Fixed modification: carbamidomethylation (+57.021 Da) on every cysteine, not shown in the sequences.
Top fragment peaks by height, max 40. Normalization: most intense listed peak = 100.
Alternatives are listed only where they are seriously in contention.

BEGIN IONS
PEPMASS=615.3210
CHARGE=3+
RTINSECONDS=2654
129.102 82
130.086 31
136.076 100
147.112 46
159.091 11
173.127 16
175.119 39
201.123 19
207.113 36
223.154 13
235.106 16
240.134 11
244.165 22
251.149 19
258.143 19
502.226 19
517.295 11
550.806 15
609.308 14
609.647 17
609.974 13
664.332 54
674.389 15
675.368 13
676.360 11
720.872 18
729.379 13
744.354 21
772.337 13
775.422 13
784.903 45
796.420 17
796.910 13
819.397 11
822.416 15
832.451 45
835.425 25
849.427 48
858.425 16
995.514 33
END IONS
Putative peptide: TREDIEAQIRDIQEK
Est. probability: 0.99
Calculated monoisotopic mass: 1842.9436 Da
Matched intensity: 45%
Cleavages seen: 7 of 14
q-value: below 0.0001
Peak identities:
y1+ +K	147.112
y4+ +IQE	517.295
y9++	550.806
y12++ +DIE	729.379
b4+	502.226
b6+ +IE	744.354
b11++	664.332
b12++ +I	720.872
b13++ +Q	784.903
b14++ +E	849.427
y1-H2O+	129.102
y1-NH3+	130.086
y2-H2O+	258.143
precursor-H2O+++	609.308
precursor-NH3+++	609.647

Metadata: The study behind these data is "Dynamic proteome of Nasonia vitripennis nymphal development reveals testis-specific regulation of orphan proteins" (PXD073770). Organism of origin: Nasonia vitripennis. The sample was digested using trypsin. Acquired on Q Exactive HF.